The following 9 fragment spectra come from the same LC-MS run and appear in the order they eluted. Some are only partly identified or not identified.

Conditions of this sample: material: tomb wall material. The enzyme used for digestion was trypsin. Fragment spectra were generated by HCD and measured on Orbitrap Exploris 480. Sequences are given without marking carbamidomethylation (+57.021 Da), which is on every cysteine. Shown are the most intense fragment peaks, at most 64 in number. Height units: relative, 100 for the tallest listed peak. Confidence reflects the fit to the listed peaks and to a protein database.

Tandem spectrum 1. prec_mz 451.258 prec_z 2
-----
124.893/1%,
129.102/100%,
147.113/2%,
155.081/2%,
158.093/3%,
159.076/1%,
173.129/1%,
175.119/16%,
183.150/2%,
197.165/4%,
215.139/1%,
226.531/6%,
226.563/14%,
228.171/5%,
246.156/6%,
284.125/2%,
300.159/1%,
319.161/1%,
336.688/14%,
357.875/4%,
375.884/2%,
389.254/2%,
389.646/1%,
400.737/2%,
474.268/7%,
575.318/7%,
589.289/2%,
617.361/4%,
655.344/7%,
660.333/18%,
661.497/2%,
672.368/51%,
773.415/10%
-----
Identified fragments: no assignments
Assignment: no confident match

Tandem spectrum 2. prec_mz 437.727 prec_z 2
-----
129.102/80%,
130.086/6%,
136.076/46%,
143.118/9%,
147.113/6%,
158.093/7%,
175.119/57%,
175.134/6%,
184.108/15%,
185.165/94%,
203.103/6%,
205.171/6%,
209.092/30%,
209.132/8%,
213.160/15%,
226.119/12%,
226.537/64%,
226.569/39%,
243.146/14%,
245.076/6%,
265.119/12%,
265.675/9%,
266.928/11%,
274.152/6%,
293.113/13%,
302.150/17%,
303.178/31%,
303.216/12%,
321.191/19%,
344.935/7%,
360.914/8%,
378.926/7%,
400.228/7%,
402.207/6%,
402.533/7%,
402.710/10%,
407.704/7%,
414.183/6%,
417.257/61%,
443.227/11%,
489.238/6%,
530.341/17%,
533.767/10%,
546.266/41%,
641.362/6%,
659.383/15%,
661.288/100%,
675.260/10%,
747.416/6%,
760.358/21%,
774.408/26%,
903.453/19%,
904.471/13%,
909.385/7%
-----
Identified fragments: y7 661.288 | a2 185.165 | y1 175.119 | y6 546.266 | y3 303.178 | y8 760.358 | b2 213.160 | y6-NH3²⁺ 265.119 | y1-NH3 158.093 | y5 489.238
Assignment: LVDGADAGR isolated at M+1 (possible, 60%); else IVDGADAGR isolated at M+1 (possible, 40%)

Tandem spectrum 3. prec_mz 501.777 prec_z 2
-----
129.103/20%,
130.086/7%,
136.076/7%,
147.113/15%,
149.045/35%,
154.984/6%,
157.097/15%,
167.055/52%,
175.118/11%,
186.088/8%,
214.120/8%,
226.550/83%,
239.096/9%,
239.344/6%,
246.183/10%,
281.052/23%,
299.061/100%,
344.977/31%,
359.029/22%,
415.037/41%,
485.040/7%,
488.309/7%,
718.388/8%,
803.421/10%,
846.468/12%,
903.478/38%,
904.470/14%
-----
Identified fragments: y9 903.478 | a2 129.103 | y1 147.113 | b2 157.097 | y8 846.468 | y2 246.183 | b3 214.120 | y6 718.388 | internal GGA 186.088 | y4 488.309 | y1-NH3 130.086
Assignment: VGGATEVE[Methyl]VK (likely, 80%); else VGGATE[Methyl]VEVK (unlikely, 5%)

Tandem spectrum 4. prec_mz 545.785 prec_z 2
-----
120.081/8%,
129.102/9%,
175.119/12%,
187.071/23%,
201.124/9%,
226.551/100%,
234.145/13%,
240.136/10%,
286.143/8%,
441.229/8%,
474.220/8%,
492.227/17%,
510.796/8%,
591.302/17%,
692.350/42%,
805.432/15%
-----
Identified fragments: y6 692.350 | b2 187.071 | y4 492.227 | y5 591.302 | y7 805.432 | y2 234.145 | y1-H2O 129.102 | internal TV 201.124 | b3 286.143 | y4-H2O 474.220
Assignment: EGVITVED[Methyl]SK (possible, 55%); else EGVITVE[Methyl]DSK (unlikely, 35%)

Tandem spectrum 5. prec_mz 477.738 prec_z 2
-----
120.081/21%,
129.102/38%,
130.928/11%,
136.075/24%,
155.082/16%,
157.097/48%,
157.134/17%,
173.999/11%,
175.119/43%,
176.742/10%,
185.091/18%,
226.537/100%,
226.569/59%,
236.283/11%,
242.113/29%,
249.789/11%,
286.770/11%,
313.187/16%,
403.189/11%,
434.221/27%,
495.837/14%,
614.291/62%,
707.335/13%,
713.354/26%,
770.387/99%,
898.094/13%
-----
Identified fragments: no assignments
Assignment: no confident match

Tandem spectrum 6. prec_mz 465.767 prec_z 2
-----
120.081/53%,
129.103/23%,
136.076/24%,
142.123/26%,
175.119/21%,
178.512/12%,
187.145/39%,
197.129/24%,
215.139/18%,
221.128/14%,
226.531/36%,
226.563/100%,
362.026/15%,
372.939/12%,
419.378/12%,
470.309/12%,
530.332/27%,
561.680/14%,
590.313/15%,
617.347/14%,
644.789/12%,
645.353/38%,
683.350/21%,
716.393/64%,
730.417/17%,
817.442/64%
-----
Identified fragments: no assignments
Assignment: unidentified

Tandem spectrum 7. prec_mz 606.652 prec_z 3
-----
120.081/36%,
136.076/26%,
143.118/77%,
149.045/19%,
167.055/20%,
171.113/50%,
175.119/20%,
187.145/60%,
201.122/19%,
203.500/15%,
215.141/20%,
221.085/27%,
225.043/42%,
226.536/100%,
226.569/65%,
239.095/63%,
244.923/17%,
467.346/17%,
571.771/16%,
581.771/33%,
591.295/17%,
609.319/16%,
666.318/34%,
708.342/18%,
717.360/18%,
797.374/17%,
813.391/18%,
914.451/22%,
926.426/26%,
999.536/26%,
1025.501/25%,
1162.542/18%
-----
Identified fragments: a2 143.118 | b2 171.113 | y9²⁺ 581.771 | imm Y 136.076 | y7 926.426 | y8 1025.501 | y1 175.119 | y12²⁺ 717.360 | y9 1162.542 | y12-H2O²⁺ 708.342 | y6 797.374
Assignment: GITISIAHVEYQTE[Methyl]SR (unlikely, 35%)

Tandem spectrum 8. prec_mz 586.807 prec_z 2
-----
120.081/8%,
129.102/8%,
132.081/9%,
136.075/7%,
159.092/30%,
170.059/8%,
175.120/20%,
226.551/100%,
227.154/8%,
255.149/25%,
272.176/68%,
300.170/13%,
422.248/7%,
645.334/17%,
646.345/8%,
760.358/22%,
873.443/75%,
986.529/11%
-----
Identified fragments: no assignments
Assignment: unknown

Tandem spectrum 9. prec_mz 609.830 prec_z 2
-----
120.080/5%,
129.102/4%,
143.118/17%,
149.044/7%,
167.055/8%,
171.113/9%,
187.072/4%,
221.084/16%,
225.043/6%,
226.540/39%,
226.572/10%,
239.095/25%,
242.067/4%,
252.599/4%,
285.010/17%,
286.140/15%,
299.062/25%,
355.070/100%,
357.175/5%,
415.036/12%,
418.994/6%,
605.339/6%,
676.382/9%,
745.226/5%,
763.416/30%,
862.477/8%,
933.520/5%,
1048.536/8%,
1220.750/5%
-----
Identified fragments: y6 763.416 | a2 143.118 | b3 286.140 | b2 171.113 | y7 862.477 | y9 1048.536 | b4 357.175 | y8 933.520
Assignment: VADAVKVAM[Oxidation]E[Methyl]R (unlikely, 25%); else VADAVK[Methyl]VAM[Oxidation]ER (unlikely, 10%)